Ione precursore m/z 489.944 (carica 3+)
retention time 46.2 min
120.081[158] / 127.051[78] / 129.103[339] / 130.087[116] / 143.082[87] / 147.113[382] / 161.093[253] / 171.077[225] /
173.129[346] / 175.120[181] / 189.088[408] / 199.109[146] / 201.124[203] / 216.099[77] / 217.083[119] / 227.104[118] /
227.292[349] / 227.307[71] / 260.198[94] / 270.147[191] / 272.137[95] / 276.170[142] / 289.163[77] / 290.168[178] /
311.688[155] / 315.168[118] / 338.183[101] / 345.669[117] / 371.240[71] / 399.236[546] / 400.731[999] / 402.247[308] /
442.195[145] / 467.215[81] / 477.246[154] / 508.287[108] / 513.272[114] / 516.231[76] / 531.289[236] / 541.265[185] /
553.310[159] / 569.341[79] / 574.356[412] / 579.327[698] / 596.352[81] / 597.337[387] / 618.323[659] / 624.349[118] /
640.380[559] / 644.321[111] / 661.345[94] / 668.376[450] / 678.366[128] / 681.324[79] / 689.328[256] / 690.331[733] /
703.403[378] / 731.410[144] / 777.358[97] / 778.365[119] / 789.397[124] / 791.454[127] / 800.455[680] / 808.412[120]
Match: RIEPTAPESQVLK
How sure: confident, 99%
Alternatives: n/a
PTMs: none; Theoretical neutral mass: 1466.8093 Da; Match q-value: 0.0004
Explained peaks:
| m/z | ion |
|---|---|
| 129.10 | y1-H2O |
| 130.09 | y1-NH3 |
| 147.11 | y1 |
| 260.20 | y2 |
| 270.15 | internal PTA |
| 290.17 | b5-H2O(2+) |
| 315.17 | internal SQV |
| 371.24 | a3 |
| 399.24 | b3 |
| 400.73 | y7(2+) |
| 442.20 | internal PESQ |
| 541.27 | internal PESQV |
| 569.34 | a5 |
| 574.36 | y5 |
| 579.33 | b5-H2O |
| 597.34 | b5 |
| 640.38 | a6 |
| 668.38 | b6 |
| 703.40 | y6 |
| 800.46 | y7 |

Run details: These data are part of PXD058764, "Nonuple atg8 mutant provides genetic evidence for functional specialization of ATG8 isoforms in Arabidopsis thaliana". The biological material was derived from Arabidopsis thaliana. Experimental condition: strain: Col-0; material: seedlings, 7-day-old; extract: streptavidin pull-down of biotinylated proteins, on-bead trypsin digest. The protein sample was treated with trypsin for digestion. Instrument = Orbitrap Exploris 480; fragmentation = HCD.